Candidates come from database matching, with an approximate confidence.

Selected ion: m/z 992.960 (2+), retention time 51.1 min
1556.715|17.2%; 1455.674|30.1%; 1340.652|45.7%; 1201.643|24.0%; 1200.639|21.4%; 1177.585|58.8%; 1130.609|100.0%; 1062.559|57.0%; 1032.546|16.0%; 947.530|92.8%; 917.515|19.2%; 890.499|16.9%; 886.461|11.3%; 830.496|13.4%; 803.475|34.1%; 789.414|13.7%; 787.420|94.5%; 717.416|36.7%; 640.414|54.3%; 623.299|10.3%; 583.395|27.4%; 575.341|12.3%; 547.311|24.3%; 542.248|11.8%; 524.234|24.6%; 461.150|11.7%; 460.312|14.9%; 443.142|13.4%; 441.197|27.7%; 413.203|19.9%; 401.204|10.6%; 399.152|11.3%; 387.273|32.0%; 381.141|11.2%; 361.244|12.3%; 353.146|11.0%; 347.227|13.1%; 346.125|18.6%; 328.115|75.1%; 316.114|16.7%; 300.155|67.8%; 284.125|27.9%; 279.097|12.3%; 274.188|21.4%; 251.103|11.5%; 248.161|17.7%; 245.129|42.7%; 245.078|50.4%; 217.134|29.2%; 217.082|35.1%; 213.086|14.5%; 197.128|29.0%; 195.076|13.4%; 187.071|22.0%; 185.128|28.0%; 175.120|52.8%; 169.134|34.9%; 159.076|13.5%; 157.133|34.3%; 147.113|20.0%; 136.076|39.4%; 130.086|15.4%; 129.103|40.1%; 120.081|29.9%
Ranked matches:
#1 LADETDYDDGSYGPVLVR (99%)
PTMs: none
Chemical formula: C86H129N21O33
Explained intensity: 44%
Backbone bonds with an ion: 14 of 17
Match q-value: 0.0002
Order taken from the database: L1-A2, G10-S11, P14-V15
Identified fragments: y1 +R 175.120; y2 +V 274.188; y3 +L 387.273; y5 +PV 583.395; y6 +G 640.414; y7 +Y 803.475; y9 +GS 947.530; y10 +D 1062.559; y11 +D 1177.585; y12 +Y 1340.652; y13 +D 1455.674; y14 +T 1556.715; b2 +LA 185.128; b3 +D 300.155; a2 157.133; int. ADE 316.114; int. DET-H2O 328.115; int. DET 346.125; int. DETD 461.150; Y immonium 136.076

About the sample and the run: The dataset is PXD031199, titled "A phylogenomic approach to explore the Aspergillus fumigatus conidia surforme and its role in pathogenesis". The sample: material: conidial surface peptides (trypsin shaving); medium: potato dextrose agar. Digestion of the proteins employed trypsin. Analysis was carried out on Q Exactive HF.